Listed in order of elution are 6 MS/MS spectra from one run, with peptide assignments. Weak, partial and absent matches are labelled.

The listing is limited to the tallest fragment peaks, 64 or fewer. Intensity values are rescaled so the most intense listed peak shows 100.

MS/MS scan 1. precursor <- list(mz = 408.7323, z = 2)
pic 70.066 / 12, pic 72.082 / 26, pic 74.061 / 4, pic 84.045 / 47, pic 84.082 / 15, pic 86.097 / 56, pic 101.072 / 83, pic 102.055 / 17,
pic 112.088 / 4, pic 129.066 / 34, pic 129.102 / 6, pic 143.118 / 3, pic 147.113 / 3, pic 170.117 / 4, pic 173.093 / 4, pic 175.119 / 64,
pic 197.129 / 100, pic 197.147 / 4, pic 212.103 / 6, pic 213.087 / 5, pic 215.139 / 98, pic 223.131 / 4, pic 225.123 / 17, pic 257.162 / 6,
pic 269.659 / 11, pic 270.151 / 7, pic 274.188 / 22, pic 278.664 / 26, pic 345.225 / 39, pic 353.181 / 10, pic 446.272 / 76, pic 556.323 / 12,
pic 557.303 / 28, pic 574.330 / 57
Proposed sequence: unknown
Neutral mass: 815.450 Da

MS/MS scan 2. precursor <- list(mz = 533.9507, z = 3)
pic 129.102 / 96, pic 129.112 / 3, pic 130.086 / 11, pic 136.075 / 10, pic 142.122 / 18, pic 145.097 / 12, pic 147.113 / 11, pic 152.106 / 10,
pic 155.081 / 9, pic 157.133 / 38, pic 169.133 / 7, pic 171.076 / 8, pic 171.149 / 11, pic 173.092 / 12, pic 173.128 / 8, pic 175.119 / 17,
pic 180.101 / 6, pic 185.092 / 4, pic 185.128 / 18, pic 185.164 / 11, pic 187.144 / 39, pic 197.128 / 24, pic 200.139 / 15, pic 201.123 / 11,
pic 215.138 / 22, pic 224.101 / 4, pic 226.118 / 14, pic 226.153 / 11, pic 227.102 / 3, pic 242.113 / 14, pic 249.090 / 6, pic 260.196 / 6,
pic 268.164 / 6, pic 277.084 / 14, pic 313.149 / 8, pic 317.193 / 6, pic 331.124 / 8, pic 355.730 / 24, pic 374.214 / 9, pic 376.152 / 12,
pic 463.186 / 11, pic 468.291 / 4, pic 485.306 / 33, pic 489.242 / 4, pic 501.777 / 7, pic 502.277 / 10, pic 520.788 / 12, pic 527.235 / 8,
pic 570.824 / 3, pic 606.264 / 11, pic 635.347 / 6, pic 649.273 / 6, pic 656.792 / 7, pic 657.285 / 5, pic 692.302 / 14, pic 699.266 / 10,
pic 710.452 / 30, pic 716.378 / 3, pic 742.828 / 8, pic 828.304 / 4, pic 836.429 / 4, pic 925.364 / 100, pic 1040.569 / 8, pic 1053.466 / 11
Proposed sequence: ALM(+15.99)EVSQDPKPQIK
ID confidence: 90%
Also possible: none close
Modified residues: oxidation on M3
Mass error: -2.2 ppm
Cleavages seen: 6 of 13
Neutral mass: 1598.830 Da
Peak identities:
pic 129.102 / 96 [y1-H2O], pic 129.112 / 3 [n/a], pic 130.086 / 11 [y1-NH3], pic 136.075 / 10 [n/a], pic 142.122 / 18 [n/a], pic 145.097 / 12 [n/a], pic 147.113 / 11 [y1], pic 152.106 / 10 [n/a],
pic 155.081 / 9 [n/a], pic 157.133 / 38 [a2], pic 169.133 / 7 [n/a], pic 171.076 / 8 [n/a], pic 171.149 / 11 [n/a], pic 173.092 / 12 [n/a], pic 173.128 / 8 [n/a], pic 175.119 / 17 [n/a],
pic 180.101 / 6 [n/a], pic 185.092 / 4 [n/a], pic 185.128 / 18 [b2], pic 185.164 / 11 [n/a], pic 187.144 / 39 [n/a], pic 197.128 / 24 [n/a], pic 200.139 / 15 [n/a], pic 201.123 / 11 [n/a],
pic 215.138 / 22 [n/a], pic 224.101 / 4 [n/a], pic 226.118 / 14 [n/a], pic 226.153 / 11 [n/a], pic 227.102 / 3 [n/a], pic 242.113 / 14 [n/a], pic 249.090 / 6 [n/a], pic 260.196 / 6 [y2],
pic 268.164 / 6 [b3-CH4SO], pic 277.084 / 14 [n/a], pic 313.149 / 8 [n/a], pic 317.193 / 6 [n/a], pic 331.124 / 8 [int SQD], pic 355.730 / 24 [y6(2+)], pic 374.214 / 9 [n/a], pic 376.152 / 12 [int M(+15.99)EV],
pic 463.186 / 11 [int M(+15.99)EVS], pic 468.291 / 4 [n/a], pic 485.306 / 33 [y4], pic 489.242 / 4 [n/a], pic 501.777 / 7 [n/a], pic 502.277 / 10 [n/a], pic 520.788 / 12 [y9(2+)], pic 527.235 / 8 [n/a],
pic 570.824 / 3 [n/a], pic 606.264 / 11 [n/a], pic 635.347 / 6 [n/a], pic 649.273 / 6 [n/a], pic 656.792 / 7 [n/a], pic 657.285 / 5 [n/a], pic 692.302 / 14 [n/a], pic 699.266 / 10 [n/a],
pic 710.452 / 30 [y6], pic 716.378 / 3 [n/a], pic 742.828 / 8 [n/a], pic 828.304 / 4 [n/a], pic 836.429 / 4 [n/a], pic 925.364 / 100 [n/a], pic 1040.569 / 8 [y9], pic 1053.466 / 11 [n/a]

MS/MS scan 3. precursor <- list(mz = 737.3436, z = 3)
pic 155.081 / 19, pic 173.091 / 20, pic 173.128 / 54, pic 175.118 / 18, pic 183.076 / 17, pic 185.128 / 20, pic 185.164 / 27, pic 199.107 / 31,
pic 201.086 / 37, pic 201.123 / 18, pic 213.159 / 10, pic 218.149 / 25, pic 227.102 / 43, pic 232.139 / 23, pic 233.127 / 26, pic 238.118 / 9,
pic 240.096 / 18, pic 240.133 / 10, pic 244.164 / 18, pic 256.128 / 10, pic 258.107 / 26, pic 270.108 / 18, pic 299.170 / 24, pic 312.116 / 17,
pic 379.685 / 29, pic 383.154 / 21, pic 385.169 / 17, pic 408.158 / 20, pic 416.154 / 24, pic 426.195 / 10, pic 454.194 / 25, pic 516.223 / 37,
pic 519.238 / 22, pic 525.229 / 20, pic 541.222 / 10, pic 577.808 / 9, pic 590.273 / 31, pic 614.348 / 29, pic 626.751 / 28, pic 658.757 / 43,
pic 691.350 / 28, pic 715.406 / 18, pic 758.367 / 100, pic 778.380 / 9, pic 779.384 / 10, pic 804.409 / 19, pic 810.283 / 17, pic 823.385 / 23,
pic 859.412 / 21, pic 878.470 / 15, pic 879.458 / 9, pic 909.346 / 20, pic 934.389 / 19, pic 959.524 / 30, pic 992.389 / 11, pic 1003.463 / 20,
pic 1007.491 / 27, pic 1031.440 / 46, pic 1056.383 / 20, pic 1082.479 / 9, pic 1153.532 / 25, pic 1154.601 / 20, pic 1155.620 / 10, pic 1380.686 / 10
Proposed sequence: LGQPSPGDAPSAEGSTPAAADDAK
ID confidence: 90%
Also possible: none close
Modified residues: none
Mass error: -2.0 ppm
Cleavages seen: 8 of 23
Neutral mass: 2209.009 Da
Peak identities:
pic 155.081 / 19 [n/a], pic 173.091 / 20 [n/a], pic 173.128 / 54 [n/a], pic 175.118 / 18 [n/a], pic 183.076 / 17 [n/a], pic 185.128 / 20 [n/a], pic 185.164 / 27 [n/a], pic 199.107 / 31 [n/a],
pic 201.086 / 37 [n/a], pic 201.123 / 18 [y2-NH3], pic 213.159 / 10 [n/a], pic 218.149 / 25 [y2], pic 227.102 / 43 [n/a], pic 232.139 / 23 [n/a], pic 233.127 / 26 [n/a], pic 238.118 / 9 [int APS-H2O],
pic 240.096 / 18 [int AEG-H2O], pic 240.133 / 10 [int PAA], pic 244.164 / 18 [n/a], pic 256.128 / 10 [int APS], pic 258.107 / 26 [int AEG], pic 270.108 / 18 [int PGD], pic 299.170 / 24 [b3], pic 312.116 / 17 [n/a],
pic 379.685 / 29 [y8(2+)], pic 383.154 / 21 [n/a], pic 385.169 / 17 [int PSAE], pic 408.158 / 20 [n/a], pic 416.154 / 24 [n/a], pic 426.195 / 10 [int PAAAD], pic 454.194 / 25 [int PSPGD], pic 516.223 / 37 [n/a],
pic 519.238 / 22 [y5], pic 525.229 / 20 [int PSPGDA], pic 541.222 / 10 [int PAAADD], pic 577.808 / 9 [n/a], pic 590.273 / 31 [y6], pic 614.348 / 29 [n/a], pic 626.751 / 28 [n/a], pic 658.757 / 43 [n/a],
pic 691.350 / 28 [n/a], pic 715.406 / 18 [n/a], pic 758.367 / 100 [y8], pic 778.380 / 9 [n/a], pic 779.384 / 10 [n/a], pic 804.409 / 19 [n/a], pic 810.283 / 17 [n/a], pic 823.385 / 23 [b9],
pic 859.412 / 21 [y9], pic 878.470 / 15 [n/a], pic 879.458 / 9 [n/a], pic 909.346 / 20 [n/a], pic 934.389 / 19 [n/a], pic 959.524 / 30 [n/a], pic 992.389 / 11 [n/a], pic 1003.463 / 20 [y11],
pic 1007.491 / 27 [n/a], pic 1031.440 / 46 [n/a], pic 1056.383 / 20 [n/a], pic 1082.479 / 9 [n/a], pic 1153.532 / 25 [n/a], pic 1154.601 / 20 [n/a], pic 1155.620 / 10 [n/a], pic 1380.686 / 10 [n/a]

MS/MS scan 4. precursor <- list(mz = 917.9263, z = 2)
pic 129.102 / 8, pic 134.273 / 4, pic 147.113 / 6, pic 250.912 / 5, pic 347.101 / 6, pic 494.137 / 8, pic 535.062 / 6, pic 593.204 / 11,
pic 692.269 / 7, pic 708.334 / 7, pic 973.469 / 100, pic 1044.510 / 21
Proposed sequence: VVC(+57.02)EGM(+15.99)VAPPATSNQMK
ID confidence: 90%
Also possible: none close
Modified residues: carbamidomethylation on C3 and oxidation on M6
Mass error: -2.3 ppm
Cleavages seen: 5 of 16
Neutral mass: 1833.838 Da
Peak identities:
pic 129.102 / 8 [y1-H2O], pic 134.273 / 4 [n/a], pic 147.113 / 6 [y1], pic 250.912 / 5 [n/a], pic 347.101 / 6 [int C(+57.02)EG], pic 494.137 / 8 [int C(+57.02)EGM(+15.99)], pic 535.062 / 6 [n/a], pic 593.204 / 11 [n/a],
pic 692.269 / 7 [b6], pic 708.334 / 7 [y6], pic 973.469 / 100 [y9], pic 1044.510 / 21 [y10]

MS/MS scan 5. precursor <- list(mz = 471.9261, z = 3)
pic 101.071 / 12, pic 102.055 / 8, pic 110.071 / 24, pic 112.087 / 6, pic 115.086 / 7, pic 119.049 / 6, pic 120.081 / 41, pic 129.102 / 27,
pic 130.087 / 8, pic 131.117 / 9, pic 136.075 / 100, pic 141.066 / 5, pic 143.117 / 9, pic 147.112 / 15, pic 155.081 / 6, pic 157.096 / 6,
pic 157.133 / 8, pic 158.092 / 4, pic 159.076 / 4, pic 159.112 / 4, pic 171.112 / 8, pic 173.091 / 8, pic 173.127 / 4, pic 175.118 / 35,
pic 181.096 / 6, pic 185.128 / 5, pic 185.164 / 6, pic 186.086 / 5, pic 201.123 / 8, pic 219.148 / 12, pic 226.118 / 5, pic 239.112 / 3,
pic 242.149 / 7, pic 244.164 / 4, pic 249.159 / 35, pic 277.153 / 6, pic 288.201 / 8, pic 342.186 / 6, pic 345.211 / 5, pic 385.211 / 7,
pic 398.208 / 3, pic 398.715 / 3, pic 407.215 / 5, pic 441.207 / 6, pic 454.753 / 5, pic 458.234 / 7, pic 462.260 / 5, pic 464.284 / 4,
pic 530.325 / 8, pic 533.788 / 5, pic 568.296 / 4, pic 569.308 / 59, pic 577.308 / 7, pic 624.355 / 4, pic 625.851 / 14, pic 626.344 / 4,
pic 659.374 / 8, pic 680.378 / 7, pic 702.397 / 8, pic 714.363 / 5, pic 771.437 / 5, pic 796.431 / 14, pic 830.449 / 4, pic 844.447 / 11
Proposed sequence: unknown
Neutral mass: 1412.756 Da

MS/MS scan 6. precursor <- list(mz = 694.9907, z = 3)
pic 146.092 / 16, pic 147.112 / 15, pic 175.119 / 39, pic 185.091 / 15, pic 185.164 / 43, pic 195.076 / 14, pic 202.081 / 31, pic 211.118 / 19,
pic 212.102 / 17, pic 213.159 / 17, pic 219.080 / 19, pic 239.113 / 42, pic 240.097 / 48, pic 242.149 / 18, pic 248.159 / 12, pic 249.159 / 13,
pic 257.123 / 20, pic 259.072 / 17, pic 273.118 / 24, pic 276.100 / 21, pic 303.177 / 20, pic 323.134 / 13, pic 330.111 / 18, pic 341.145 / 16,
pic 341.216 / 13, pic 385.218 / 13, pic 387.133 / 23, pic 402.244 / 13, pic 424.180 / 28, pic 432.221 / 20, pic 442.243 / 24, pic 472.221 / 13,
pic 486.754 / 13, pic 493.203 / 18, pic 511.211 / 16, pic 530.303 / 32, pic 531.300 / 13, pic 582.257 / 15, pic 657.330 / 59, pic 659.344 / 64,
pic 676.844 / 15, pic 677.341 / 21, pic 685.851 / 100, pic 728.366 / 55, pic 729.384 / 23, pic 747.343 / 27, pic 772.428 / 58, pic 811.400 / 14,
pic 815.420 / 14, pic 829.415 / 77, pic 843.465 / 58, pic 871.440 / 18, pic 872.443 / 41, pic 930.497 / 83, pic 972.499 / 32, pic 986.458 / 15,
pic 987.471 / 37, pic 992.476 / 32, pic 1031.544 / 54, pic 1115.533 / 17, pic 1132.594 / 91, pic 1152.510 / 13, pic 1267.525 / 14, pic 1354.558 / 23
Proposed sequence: VLQM(+15.99)AGISDC(+57.02)YTASQGHTK
ID confidence: 99%
Also possible: none close
Modified residues: oxidation on M4 and carbamidomethylation on C10
Mass error: -0.4 ppm
Cleavages seen: 13 of 18
Neutral mass: 2081.950 Da
Peak identities:
pic 146.092 / 16 [n/a], pic 147.112 / 15 [y1], pic 175.119 / 39 [n/a], pic 185.091 / 15 [n/a], pic 185.164 / 43 [a2], pic 195.076 / 14 [n/a], pic 202.081 / 31 [n/a], pic 211.118 / 19 [n/a],
pic 212.102 / 17 [n/a], pic 213.159 / 17 [b2], pic 219.080 / 19 [n/a], pic 239.113 / 42 [n/a], pic 240.097 / 48 [n/a], pic 242.149 / 18 [int AGI], pic 248.159 / 12 [y2], pic 249.159 / 13 [n/a],
pic 257.123 / 20 [n/a], pic 259.072 / 17 [n/a], pic 273.118 / 24 [int SQG], pic 276.100 / 21 [int M(+15.99)AG], pic 303.177 / 20 [n/a], pic 323.134 / 13 [n/a], pic 330.111 / 18 [n/a], pic 341.145 / 16 [n/a],
pic 341.216 / 13 [b3], pic 385.218 / 13 [y3], pic 387.133 / 23 [n/a], pic 402.244 / 13 [n/a], pic 424.180 / 28 [n/a], pic 432.221 / 20 [n/a], pic 442.243 / 24 [y4], pic 472.221 / 13 [n/a],
pic 486.754 / 13 [n/a], pic 493.203 / 18 [n/a], pic 511.211 / 16 [n/a], pic 530.303 / 32 [n/a], pic 531.300 / 13 [n/a], pic 582.257 / 15 [n/a], pic 657.330 / 59 [y6], pic 659.344 / 64 [n/a],
pic 676.844 / 15 [n/a], pic 677.341 / 21 [n/a], pic 685.851 / 100 [n/a], pic 728.366 / 55 [y7], pic 729.384 / 23 [b7], pic 747.343 / 27 [n/a], pic 772.428 / 58 [n/a], pic 811.400 / 14 [y8-H2O],
pic 815.420 / 14 [n/a], pic 829.415 / 77 [y8], pic 843.465 / 58 [n/a], pic 871.440 / 18 [n/a], pic 872.443 / 41 [n/a], pic 930.497 / 83 [n/a], pic 972.499 / 32 [n/a], pic 986.458 / 15 [n/a],
pic 987.471 / 37 [n/a], pic 992.476 / 32 [y9], pic 1031.544 / 54 [n/a], pic 1115.533 / 17 [n/a], pic 1132.594 / 91 [n/a], pic 1152.510 / 13 [y10], pic 1267.525 / 14 [y11], pic 1354.558 / 23 [y12]

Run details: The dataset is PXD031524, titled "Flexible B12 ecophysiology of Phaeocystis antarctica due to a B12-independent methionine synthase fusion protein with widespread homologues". Origin (species): Phaeocystis antarctica. Digestion protease: trypsin. MS/MS acquired on Q Exactive.